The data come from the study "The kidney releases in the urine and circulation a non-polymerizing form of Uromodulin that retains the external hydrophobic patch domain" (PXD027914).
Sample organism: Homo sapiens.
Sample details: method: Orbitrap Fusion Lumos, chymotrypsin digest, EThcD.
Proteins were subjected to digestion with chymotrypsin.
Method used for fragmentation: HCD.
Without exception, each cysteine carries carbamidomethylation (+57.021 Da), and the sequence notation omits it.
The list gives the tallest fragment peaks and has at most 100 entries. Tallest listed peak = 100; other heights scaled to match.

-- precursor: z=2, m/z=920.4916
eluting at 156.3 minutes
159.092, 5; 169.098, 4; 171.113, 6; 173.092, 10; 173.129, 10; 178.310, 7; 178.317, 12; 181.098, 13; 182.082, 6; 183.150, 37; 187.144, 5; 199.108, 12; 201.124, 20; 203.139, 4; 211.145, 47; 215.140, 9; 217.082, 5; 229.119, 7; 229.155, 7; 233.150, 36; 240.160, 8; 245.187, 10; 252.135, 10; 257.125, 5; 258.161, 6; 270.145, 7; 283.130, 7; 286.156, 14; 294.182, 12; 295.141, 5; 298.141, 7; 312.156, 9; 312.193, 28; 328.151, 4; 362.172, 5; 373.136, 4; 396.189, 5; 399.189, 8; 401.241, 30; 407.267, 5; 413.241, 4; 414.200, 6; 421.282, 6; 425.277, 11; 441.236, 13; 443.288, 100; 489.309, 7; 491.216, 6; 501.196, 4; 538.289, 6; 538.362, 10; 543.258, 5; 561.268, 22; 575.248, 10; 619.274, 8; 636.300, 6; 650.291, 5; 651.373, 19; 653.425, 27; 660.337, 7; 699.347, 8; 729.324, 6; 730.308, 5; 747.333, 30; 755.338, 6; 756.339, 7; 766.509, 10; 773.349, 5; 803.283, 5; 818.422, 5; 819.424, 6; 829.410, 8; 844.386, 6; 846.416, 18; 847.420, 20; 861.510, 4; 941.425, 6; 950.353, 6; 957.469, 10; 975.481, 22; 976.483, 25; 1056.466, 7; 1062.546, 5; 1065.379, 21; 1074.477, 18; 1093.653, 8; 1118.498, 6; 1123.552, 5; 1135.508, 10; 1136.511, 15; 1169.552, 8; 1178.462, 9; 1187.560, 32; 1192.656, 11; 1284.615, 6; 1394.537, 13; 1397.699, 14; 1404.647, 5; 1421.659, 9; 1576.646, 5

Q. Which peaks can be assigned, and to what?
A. 233.150 (y2) | 443.288 (y4) | 653.425 (y6) | 766.509 (y7) | 1093.653 (y10) | 362.172 (b3) | 491.216 (b4) | 619.274 (b5) | 747.333 (b6) | 844.386 (b7) | 1074.477 (b9) | 1187.560 (b10) | 1284.615 (b11) | 1397.699 (b12) | 215.140 (y2-H2O) | 425.277 (y4-H2O) | 538.362 (y5-H2O) | 729.324 (b6-H2O) | 730.308 (b6-NH3) | 1056.466 (b9-H2O) | 1169.552 (b10-H2O) | 294.182 (int PIT-H2O) | 312.193 (int PIT) | 328.151 (int PTE) | 373.136 (int DEQ) | 421.282 (int IPIP) | 441.236 (int PTEI) | 501.196 (int DEQQ) | 538.289 (int PTEIP) | 651.373 (int PTEIPI)

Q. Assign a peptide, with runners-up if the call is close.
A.
#1 FVDEQQPTEIPIPITL - 0.99

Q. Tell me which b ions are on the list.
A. b3, b4, b5, b6, b7, b9, b10, b11 and b12.